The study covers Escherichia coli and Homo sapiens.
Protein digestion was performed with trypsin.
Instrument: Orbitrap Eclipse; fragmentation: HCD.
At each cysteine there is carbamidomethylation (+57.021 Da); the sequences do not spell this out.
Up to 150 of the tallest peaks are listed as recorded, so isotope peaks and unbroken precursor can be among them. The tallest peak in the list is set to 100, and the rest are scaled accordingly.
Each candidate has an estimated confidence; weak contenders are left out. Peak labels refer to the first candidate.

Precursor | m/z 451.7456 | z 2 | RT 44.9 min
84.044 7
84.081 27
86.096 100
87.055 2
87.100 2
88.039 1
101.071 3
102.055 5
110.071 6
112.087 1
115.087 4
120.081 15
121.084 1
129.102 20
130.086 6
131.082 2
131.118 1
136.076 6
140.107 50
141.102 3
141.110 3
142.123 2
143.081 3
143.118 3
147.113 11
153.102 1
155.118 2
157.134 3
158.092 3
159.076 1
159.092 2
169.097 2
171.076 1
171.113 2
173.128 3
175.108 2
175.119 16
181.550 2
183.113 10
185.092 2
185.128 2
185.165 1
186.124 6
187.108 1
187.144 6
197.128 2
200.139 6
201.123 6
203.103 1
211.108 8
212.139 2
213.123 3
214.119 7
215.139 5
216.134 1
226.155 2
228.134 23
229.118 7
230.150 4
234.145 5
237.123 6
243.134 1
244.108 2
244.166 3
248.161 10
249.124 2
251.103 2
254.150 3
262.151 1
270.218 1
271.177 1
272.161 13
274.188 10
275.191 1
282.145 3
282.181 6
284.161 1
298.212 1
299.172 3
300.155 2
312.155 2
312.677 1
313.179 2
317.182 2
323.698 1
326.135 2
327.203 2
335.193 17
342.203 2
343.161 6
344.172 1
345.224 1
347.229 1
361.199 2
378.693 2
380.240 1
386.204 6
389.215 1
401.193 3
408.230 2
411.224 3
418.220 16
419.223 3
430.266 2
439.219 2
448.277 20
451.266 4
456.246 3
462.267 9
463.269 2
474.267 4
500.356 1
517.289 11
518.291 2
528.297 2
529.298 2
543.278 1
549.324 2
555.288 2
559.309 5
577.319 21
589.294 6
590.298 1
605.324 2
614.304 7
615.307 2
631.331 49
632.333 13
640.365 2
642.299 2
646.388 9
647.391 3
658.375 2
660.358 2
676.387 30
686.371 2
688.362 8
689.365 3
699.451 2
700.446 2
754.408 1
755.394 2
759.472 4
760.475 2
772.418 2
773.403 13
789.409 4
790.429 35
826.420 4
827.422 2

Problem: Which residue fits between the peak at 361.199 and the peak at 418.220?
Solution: The spacing of 57.021 matches glycine (G), whose residue mass is 57.021.

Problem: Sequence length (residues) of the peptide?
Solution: 7 residues in total.

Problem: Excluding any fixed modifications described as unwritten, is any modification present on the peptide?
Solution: Modified: yes (propionylation on K2).

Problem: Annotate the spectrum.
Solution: 175.119 (y1) | 361.199 (y2) | 418.220 (y3) | 517.289 (y4) | 631.331 (y5) | 408.230 (y6^2) | 272.161 (b2) | 386.204 (b3) | 158.092 (y1-NH3) | 344.172 (y2-NH3) | 401.193 (y3-NH3) | 614.304 (y5-NH3) | 254.150 (b2-H2O) | 244.166 (a2) | 87.055 (imm. N) | 112.087 (imm. R-NH3) | 159.092 (imm. W) | 419.223 (y3+i) | 518.291 (y4+i) | 615.307 (y5-NH3+i) | 632.333 (y5+i)

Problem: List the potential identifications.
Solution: SK[+56.0262]NVGWR - 90%